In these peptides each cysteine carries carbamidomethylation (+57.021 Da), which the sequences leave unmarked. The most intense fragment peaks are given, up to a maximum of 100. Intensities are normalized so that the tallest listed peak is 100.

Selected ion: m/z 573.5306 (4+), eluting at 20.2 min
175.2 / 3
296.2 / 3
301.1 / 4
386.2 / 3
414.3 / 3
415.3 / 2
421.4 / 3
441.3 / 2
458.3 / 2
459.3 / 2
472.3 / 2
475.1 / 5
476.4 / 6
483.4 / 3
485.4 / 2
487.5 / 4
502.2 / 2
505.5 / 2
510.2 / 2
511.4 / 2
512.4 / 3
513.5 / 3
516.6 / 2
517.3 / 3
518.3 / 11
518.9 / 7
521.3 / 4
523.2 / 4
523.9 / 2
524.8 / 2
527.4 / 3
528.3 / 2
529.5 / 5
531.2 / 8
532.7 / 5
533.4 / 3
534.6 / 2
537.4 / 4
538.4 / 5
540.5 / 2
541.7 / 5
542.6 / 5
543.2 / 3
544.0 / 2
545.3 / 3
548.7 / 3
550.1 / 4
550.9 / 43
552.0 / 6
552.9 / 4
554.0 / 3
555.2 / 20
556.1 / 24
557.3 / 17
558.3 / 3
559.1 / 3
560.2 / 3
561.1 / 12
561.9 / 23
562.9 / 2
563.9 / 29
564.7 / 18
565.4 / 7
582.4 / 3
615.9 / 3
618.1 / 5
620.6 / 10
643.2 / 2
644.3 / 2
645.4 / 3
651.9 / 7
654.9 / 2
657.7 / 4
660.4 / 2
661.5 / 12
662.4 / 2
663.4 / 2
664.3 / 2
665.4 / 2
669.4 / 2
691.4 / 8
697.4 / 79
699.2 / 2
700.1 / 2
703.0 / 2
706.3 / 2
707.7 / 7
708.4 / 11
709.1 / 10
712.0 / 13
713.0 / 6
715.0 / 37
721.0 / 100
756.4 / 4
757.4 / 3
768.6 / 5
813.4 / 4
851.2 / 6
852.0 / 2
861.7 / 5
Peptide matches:
- MATEHGEITSAVVMKDDKGGSK (confident, 99%)
PTMs: none
Molecular formula: C94H159N27O35S2
Calculated monoisotopic mass: 2290.0933 Da
Matched intensity: 29%
Neutral mass: 2290.093 Da
Residues whose order the peaks leave open: T3-E4, H5-E7, S10-K15, D16-K22
Marked peaks: 721.0 [y21^3] | 697.4 [y20^3] | 712.0 [y14^2] | 661.5 [y13^2] | 620.6 [y18^3] | 756.4 [b7] | 706.3 [y7]

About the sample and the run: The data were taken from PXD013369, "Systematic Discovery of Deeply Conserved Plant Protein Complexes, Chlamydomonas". Species of origin: Chlamydomonas reinhardtii. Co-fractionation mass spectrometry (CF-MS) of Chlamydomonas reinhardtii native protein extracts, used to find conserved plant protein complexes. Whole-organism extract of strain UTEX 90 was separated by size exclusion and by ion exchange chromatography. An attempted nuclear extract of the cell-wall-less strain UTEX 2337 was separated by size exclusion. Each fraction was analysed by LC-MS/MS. Recorded for this sample: run type: fraction series; material: whole cells; fraction: 50. For digestion, trypsin was used. The fragmentation method was CID. Expect fragment mass errors of up to 0.5 m/z.